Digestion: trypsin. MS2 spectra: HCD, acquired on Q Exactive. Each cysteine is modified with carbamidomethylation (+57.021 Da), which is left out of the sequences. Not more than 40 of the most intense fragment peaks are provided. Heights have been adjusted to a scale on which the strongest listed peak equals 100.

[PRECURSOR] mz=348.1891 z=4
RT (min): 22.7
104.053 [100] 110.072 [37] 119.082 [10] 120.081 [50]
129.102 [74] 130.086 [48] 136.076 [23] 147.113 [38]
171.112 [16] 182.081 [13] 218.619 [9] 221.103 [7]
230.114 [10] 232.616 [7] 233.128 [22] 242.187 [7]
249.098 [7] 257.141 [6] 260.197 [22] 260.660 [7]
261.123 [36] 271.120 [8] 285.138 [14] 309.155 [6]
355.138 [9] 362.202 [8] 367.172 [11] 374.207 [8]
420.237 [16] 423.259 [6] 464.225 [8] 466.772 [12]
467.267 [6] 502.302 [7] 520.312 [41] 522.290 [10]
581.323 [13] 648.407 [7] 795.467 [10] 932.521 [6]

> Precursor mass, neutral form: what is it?
1388.727 Da, obtained as 4 × (m/z − 1.00728).

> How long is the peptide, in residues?
Length: 11 residues.

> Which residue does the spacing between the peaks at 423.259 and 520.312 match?
The gap equals 97.053 and corresponds to proline (P), which has a residue mass of 97.053.

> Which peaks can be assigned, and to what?
147.113 y1 +K | 260.197 y2 +L | 423.259 y3 +Y | 520.312 y4 +P | 260.660 y4++ | 648.407 y5 +K | 795.467 y6 +F | 932.521 y7 +H | 466.772 y7++ | 581.323 y9++ +TQ | 420.237 y10+++ +P | 129.102 y1-H2O | 130.086 y1-NH3 | 242.187 y2-H2O | 502.302 y4-H2O | 522.290 y8-NH3++ | 230.114 TQ internal | 233.128 PY-CO internal | 261.123 PY internal | 367.172 TQH internal | 374.207 PYL internal | 464.225 PTQH internal | 104.053 imm. M | 110.072 imm. H | 120.081 imm. F | 136.076 imm. Y

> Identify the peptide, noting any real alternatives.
{"MPTQHFKPYLK": "confident, 99%"}